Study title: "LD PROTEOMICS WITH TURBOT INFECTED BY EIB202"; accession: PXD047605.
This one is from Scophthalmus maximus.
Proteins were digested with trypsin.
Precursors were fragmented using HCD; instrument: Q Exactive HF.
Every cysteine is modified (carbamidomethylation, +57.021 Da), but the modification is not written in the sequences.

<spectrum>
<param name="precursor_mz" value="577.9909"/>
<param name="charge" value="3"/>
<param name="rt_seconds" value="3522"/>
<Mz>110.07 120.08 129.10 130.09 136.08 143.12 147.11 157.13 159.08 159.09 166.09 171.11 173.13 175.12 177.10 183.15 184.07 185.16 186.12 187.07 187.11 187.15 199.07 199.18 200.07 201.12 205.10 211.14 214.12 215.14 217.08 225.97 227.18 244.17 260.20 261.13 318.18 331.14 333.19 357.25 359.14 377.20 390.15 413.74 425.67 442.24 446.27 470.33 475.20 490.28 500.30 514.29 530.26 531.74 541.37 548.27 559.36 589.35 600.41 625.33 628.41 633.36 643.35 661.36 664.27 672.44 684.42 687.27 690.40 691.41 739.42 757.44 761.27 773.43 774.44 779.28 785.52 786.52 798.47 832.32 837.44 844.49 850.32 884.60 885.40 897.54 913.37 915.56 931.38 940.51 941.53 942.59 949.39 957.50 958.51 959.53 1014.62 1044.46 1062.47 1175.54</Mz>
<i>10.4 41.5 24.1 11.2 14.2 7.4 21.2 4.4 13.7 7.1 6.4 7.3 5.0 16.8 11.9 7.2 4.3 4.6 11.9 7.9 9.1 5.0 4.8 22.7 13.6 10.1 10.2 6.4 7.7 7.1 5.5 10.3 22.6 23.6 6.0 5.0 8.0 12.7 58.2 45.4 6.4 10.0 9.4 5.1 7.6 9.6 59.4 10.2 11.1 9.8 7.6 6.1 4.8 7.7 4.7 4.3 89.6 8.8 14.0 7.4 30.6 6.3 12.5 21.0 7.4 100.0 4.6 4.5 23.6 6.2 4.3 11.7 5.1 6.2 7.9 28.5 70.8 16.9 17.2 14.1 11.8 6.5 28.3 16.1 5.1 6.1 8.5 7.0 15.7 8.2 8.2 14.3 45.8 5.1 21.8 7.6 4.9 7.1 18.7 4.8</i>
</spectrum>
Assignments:
147.11,y1
260.20,y2
357.25,y3
470.33,y4
541.37,y5
628.41,y6
757.44,y7
958.51,y10
211.14,b2
514.29,b5
661.36,b6
774.44,b7
129.10,y1-H2O
130.09,y1-NH3
413.74,y8-H2O^2
940.51,y10-H2O
643.35,b6-H2O
957.50,b10-H2O
183.15,a2
633.36,a6
120.08,immonium F
Match: LPTTTFIGGSESALPLK (0.99)
Modifications: none
Elemental formula: C79H130N18O25
Error: +3.1 ppm
Intensity explained: 21%
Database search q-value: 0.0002
Further peaks fit a co-eluting peptide: TTM(+15.99)EGQDAVIIILGTR [z=3] - y1 175.12, y3 333.19, y4 446.27, y5 559.36, y6 672.44, b7 779.28, y7 785.52, b8 850.32, b9 949.39